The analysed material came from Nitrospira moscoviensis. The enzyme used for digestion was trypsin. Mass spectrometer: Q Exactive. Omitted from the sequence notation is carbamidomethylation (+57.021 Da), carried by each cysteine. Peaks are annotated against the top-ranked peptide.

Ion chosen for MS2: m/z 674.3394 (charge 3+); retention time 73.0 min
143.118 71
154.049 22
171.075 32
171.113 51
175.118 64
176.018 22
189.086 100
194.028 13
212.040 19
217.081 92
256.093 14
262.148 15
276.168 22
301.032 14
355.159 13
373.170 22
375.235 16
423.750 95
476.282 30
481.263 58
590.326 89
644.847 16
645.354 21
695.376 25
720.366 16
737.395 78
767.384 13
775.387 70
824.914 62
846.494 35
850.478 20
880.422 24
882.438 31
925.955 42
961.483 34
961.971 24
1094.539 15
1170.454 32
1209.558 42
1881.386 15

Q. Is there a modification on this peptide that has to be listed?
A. No modification to report.

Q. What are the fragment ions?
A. a2 at 143.118, b2 at 171.113, y1 at 175.118, b4-18 at 355.159, b4 at 373.170, y7^2 at 423.750, y8^2 at 481.263, y11^2 at 644.847, y11^2 M+1 at 645.354, y12^2 at 695.376, y13^2 at 775.387, y7 at 846.494, y15^2 at 882.438, y16^2 at 925.955

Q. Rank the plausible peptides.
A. VASDVCTIVDDGTLPFRR - secure
Probable second peptide in the scan: SEMSTFKDEDIFNTISR, charge 3, m/z 673.98; its peaks: b2 at 217.081, y2 at 262.148, y3 at 375.235, y4 at 476.282, y5 at 590.326, y6 at 737.395, y7 at 850.478, y9 at 1094.539, b10 at 1170.454